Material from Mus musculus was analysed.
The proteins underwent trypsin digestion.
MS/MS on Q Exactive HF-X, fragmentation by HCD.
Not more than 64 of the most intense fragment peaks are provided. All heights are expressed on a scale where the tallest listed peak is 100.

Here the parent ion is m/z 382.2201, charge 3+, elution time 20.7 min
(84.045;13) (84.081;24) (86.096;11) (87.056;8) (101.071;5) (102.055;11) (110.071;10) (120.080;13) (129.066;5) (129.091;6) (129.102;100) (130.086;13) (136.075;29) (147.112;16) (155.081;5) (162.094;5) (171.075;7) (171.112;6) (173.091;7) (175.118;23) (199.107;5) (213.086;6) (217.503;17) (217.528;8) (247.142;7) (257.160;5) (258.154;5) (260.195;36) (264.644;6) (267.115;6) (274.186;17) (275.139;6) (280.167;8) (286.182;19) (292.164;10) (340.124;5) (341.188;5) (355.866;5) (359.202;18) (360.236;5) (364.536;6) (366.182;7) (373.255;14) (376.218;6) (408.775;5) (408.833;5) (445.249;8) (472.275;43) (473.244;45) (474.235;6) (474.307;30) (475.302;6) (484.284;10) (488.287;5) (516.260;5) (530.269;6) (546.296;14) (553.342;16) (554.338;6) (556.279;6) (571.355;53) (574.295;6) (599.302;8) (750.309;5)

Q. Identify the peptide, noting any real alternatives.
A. RTTNTPTVVR, 99%

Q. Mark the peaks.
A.
immonium N: 87.056
y(1): 175.118
y(2)-NH3: 257.160
b(2): 258.154
y(2): 274.186
y(5)^2: 286.182
b(3)-H2O: 341.188
b(3): 359.202
y(3): 373.255
prec-H2O^3: 376.218
a(4): 445.249
b(4): 473.244
y(4): 474.307
a(5): 546.296
y(5)-H2O: 553.342
b(5)-H2O: 556.279
y(5): 571.355
b(5): 574.295

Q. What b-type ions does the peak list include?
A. b2, b3, b4 and b5.

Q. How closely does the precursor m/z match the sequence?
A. The computed m/z is 382.2193; the error is therefore +2.1 ppm.

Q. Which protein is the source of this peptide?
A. Host cell factor 1 (Hcfc1, Q61191), residues 1137 to 1146.

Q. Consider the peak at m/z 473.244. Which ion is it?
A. m/z 473.244 is labelled b(4), which refers to the first 4 residues (RTTN), charge 1+.